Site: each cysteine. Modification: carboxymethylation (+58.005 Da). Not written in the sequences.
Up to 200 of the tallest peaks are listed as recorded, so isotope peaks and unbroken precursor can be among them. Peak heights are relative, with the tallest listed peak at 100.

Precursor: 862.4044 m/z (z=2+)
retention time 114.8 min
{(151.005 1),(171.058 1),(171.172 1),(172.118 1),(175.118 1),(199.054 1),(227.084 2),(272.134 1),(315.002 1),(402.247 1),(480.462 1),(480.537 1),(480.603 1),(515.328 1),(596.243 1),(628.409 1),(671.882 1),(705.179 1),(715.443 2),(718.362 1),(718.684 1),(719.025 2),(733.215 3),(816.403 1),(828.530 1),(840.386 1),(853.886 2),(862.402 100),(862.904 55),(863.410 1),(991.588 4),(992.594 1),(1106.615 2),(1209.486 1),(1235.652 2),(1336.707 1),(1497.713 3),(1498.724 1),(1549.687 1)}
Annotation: -
What it could be: no reliable match

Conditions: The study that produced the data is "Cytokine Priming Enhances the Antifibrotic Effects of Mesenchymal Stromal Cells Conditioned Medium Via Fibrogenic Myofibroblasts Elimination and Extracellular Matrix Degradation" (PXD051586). The sample was obtained from Homo sapiens. Experimental condition: strain: adipose-derived mesenchymal stromal cells; material: conditioned medium; treatment: none (resting); extract: proteins retained on 3 kDa filter. Proteins were cut into peptides with trypsin. Instrument for these spectra: Orbitrap Fusion.